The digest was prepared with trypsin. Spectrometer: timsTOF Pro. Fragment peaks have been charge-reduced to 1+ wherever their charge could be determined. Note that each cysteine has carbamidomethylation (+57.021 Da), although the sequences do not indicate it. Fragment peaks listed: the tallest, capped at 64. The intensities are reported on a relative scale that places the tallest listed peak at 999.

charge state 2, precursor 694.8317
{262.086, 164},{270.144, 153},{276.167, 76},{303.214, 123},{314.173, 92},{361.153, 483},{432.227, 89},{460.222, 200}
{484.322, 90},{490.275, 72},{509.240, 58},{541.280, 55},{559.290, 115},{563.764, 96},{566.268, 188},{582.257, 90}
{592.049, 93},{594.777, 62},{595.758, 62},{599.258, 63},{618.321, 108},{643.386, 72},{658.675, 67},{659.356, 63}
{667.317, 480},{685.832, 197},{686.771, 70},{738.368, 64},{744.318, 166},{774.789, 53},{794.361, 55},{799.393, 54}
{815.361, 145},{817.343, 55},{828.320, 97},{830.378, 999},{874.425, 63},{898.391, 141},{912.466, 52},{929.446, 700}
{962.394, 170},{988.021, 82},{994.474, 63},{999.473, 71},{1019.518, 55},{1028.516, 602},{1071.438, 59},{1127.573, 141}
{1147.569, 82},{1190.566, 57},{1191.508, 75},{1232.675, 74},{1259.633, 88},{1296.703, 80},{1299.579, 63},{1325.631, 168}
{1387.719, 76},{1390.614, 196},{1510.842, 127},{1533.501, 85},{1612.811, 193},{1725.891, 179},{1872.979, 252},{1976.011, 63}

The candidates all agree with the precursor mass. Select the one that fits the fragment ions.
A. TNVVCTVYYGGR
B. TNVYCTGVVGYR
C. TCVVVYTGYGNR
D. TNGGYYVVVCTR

C. Number of matched b and y ions: 0 for A, 1 for B, 10 for C and 1 for D.

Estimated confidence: confident, 99%
Annotation: 566.268: y5, 667.317: y6, 830.378: y7, 929.446: y8, 1028.516: y9, 1127.573: y10, 262.086: b2, 361.153: b3, 460.222: b4, 559.290: b5, 541.280: b5-H2O, 432.227: a4, 685.832: p-H2O²⁺